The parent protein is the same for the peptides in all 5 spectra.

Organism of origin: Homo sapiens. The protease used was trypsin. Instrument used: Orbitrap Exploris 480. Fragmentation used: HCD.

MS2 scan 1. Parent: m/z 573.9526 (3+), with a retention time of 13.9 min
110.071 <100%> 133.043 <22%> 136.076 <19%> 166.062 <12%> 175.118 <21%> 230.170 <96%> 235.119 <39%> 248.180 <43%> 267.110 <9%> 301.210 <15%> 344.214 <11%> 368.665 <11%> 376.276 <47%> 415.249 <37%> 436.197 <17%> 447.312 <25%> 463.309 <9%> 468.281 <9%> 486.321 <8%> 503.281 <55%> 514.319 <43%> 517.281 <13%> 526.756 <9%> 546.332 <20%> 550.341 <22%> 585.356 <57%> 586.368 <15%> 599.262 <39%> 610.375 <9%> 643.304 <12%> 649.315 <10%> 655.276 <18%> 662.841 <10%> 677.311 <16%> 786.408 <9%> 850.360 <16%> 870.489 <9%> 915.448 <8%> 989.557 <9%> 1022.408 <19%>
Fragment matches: imm(H) (110.071), imm(C(cam)) (133.043), imm(Y) (136.076), y1 (175.118), whole tag (230.170), b1 (344.214), y5^2+ (368.665), b2 (415.249), y3 (436.197), a3 (486.321), b3 (514.319), b4 (585.356), y4 (599.262), y7 (850.360), b7 (870.489), y9 (1022.408)
Assignment: [+229.1629]-NAVALGDGGHYTC[+57.0215]R [99%]

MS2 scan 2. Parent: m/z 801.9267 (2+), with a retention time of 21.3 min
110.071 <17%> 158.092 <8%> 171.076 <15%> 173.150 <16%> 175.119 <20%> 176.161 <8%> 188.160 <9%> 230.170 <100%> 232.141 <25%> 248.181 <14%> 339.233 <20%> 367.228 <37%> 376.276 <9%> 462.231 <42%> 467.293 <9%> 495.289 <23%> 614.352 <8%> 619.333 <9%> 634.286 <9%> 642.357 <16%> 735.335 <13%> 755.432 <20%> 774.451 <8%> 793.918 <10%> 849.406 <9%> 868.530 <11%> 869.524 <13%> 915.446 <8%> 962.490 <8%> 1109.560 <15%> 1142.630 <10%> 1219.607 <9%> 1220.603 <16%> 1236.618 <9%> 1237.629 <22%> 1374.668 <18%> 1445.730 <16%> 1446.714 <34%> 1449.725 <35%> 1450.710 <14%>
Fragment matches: imm(H) (110.071), y1-17 (158.092), y1 (175.119), whole tag (230.170), y2 (232.141), a1 (339.233), b1 (367.228), y4 (462.231), a2 (467.293), b2 (495.289), a3 (614.352), y6 (634.286), b3 (642.357), y7 (735.335), b4 (755.432), b5 (868.530), y11-17 (1219.607), y11 (1236.618)
Assignment: [+229.1629]-HQFLLTGDTQ[+0.9840]GR [98%]

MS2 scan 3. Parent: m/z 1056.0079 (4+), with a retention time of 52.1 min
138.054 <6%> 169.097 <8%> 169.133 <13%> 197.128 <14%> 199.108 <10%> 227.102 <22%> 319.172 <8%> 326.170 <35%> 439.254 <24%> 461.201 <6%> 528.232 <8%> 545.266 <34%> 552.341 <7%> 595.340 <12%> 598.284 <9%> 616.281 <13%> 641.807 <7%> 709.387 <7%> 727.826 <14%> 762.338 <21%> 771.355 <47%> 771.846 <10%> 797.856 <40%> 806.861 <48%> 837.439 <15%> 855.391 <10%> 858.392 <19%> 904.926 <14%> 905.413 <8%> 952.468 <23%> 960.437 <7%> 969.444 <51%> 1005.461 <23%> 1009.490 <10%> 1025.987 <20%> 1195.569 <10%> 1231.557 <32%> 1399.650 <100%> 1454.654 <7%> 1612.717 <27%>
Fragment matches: internal AP (169.097), internal PV-28 (169.133), internal PV (197.128), internal PE-28 (199.108), internal PE (227.102), y3 (319.172), internal PVE (326.170), internal PVEL (439.254), internal PEFS (461.201), y5 (545.266), internal PVELI (552.341), b3 (595.340), b8^2+ (598.284), y11^2+ (616.281), b9^2+ (641.807), b4 (709.387), b11^2+ (727.826), b12-18^2+ (762.338), y7 (771.355), b13-18^2+ (797.856), b13^2+ (806.861), b5 (837.439), b14^2+ (855.391), y8 (858.392), b15^2+ (904.926), b6 (952.468), b16-18^2+ (960.437), b16^2+ (969.444), y9 (1005.461), b7 (1009.490), b17^2+ (1025.987), b8 (1195.569), y11 (1231.557), y13 (1399.650), b11 (1454.654), b13 (1612.717)
Assignment: [+229.1629]-LHDNQN[+0.9840]GWSGDSAPVELILSDETLPAPEFSPEPESGR [98%]

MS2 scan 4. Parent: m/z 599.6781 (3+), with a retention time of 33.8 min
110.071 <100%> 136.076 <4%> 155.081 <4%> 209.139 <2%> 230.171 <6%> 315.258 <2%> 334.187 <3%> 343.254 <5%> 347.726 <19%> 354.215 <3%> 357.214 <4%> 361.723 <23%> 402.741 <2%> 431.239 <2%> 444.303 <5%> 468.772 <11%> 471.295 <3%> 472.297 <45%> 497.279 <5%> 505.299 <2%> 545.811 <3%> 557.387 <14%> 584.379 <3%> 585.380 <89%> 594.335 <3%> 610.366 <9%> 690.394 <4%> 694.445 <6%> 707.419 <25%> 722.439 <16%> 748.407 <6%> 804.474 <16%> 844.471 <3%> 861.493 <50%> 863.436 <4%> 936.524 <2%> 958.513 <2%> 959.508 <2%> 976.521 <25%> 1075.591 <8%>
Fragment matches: imm(H) (110.071), internal GP (155.081), whole tag (230.171), a1 (315.258), b1 (343.254), y6^2+ (354.215), y3 (357.214), b4^2+ (361.723), y7^2+ (402.741), a2 (444.303), b6^2+ (468.772), b2 (472.297), b7^2+ (497.279), b8^2+ (545.811), a3 (557.387), b3 (585.380), b9^2+ (594.335), y5 (610.366), y6-17 (690.394), a4 (694.445), y6 (707.419), b4 (722.439), y7 (804.474), y8-17 (844.471), y8 (861.493), y9-18 (958.513), y9-18 isotope (959.508), y9 (976.521), y10 (1075.591)
Assignment: [+229.1629]-LELHVDGPPPRPQL [99%]

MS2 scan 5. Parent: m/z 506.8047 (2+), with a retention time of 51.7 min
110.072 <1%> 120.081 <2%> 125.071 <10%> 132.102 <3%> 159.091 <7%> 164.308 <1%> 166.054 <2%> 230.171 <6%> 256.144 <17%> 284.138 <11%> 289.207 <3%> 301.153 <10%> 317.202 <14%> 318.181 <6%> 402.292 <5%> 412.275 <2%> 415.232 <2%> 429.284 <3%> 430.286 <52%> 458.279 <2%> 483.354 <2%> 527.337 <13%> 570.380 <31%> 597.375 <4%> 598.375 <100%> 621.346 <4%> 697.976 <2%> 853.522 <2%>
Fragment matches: y1 (132.102), imm(W) (159.091), whole tag (230.171), internal PW-28 (256.144), internal PW (284.138), a1 (289.207), b1 (317.202), y2 (318.181), a2 (402.292), b2-18 (412.275), y3 (415.232), b2 (430.286), b3 (527.337), a4 (570.380), b4 (598.375)
Assignment: [+229.1629]-SLPAPWL [99%]

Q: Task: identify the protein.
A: Alpha-1B-glycoprotein (A1BG, P04217).

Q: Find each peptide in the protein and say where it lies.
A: HQFLLTGDTQGR (79-90), SLPAPWL (115-121), NAVALGDGGHYTCR (267-280), LHDNQNGWSGDSAPVELILSDETLPAPEFSPEPESGR (283-319), LELHVDGPPPRPQL (392-405).

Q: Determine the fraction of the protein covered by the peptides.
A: Out of 495 residues, 84; that is 17%.